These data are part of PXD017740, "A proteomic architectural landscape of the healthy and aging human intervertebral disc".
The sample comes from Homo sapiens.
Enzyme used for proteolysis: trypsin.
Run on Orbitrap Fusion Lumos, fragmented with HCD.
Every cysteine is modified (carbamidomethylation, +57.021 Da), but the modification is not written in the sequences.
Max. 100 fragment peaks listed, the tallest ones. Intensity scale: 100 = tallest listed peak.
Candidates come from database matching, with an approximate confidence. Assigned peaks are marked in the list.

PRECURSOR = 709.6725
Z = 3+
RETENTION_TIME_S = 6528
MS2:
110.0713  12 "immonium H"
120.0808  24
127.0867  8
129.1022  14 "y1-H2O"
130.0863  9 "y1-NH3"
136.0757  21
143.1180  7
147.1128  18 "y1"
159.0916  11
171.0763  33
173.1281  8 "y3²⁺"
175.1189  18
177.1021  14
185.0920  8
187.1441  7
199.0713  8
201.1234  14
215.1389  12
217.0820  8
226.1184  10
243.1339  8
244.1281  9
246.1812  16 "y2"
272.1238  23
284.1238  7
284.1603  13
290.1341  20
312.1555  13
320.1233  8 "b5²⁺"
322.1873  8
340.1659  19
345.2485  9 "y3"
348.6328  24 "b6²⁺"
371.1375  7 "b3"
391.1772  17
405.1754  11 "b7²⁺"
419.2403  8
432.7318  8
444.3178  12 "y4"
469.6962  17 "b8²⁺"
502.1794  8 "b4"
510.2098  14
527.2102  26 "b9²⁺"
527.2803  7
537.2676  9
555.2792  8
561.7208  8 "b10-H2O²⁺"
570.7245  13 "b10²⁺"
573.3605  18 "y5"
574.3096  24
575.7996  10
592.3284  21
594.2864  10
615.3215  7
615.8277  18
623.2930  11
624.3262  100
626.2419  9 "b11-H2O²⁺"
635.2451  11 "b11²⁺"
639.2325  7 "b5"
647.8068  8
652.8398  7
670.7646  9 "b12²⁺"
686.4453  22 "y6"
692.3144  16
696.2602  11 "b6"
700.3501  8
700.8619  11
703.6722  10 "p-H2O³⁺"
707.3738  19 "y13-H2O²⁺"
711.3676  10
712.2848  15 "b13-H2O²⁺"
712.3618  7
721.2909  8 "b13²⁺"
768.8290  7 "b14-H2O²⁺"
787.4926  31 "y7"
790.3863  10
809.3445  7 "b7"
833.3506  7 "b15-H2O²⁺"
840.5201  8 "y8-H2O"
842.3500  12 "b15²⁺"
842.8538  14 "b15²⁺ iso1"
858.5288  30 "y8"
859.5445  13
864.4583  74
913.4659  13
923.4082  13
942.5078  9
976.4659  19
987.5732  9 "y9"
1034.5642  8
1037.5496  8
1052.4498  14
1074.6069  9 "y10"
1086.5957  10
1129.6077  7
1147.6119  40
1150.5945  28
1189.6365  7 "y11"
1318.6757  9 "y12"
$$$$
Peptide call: CE[-18.0106]VMHGIEDSEATLEVVVK
Probability: 85%
Calculated mass: 2126.0024 Da
Precursor error: -3.2 ppm
Explained intensity: 36%
Protein match: Aggrecan core protein (ACAN, P16112)
Protein positions: 133-151
Observed mass: 2125.996 Da